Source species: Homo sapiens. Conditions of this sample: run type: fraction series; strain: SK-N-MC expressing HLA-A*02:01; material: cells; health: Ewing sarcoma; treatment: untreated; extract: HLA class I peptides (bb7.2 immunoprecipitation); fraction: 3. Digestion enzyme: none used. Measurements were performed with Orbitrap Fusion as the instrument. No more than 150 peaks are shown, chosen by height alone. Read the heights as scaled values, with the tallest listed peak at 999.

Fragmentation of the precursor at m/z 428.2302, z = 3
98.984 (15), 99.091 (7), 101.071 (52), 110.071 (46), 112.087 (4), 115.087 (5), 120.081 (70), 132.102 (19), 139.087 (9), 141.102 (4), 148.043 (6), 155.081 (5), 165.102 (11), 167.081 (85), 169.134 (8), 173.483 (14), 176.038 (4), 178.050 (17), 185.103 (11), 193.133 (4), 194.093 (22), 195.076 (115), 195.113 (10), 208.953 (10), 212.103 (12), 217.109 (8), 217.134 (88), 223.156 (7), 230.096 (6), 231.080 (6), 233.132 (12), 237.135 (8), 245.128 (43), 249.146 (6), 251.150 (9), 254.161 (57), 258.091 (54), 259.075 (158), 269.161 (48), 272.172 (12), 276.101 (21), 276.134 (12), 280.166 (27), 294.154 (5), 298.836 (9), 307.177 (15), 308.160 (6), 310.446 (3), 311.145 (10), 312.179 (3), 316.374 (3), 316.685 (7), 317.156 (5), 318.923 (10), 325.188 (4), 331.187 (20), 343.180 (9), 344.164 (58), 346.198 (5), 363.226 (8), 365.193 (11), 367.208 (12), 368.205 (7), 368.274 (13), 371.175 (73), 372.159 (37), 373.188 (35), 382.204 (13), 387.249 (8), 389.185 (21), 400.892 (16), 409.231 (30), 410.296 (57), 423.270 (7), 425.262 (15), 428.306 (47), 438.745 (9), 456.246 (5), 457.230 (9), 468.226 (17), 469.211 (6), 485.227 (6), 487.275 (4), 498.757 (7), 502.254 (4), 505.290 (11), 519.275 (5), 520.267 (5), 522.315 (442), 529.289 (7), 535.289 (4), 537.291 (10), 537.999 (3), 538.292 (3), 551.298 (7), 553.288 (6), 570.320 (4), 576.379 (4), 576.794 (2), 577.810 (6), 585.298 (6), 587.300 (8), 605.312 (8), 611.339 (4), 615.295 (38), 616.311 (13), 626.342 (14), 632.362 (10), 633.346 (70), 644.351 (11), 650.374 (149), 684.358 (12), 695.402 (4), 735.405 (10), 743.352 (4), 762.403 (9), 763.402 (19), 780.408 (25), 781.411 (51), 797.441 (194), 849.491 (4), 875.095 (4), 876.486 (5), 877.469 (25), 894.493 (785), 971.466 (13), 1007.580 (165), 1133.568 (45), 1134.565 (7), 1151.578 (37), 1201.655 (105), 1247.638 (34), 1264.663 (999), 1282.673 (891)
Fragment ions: y1 (132.102); y2 (269.161); y3 (425.262); y4 (522.315); y5 (650.374); y6 (797.441); y7 (894.493); y7^3 (298.836); y8 (1007.580); y9^2 (577.810); b2 (276.101); b3 (389.185); b9 (1151.578); y2-18 (251.150); y4-17 (505.290); y5-17 (633.346); y6-17 (780.408); y7-17 (877.469); b2-64 (212.103); b2-18 (258.091); b2-17 (259.075); b3-64 (325.188); b3-18 (371.175); b3-17 (372.159); b4-18 (468.226); b4-17 (469.211); b5-18 (615.295); b6-18 (743.352); b8-18^2 (498.757); b9-18 (1133.568); a1 (101.071); p (1282.673); internal PF-28 (217.134); internal PF (245.128); internal PR (254.161); internal FQ (276.134); internal PFQ (373.188); internal QPRH (519.275); internal FQPR (529.289); internal PFQPR (626.342); internal PFQPRH (763.402); H immonium (110.071); R-17 immonium (112.087); F immonium (120.081); b9-18 M+1 (1134.565)
Best match: QM[Oxidation]IPFQPRHL
Probability correct: 99%
Other contenders: -
Molecular formula: C58H91N17O14S | Theoretical neutral mass: 1281.6652 Da | Neutral mass: 1281.669 Da | Stretches of unproven order: none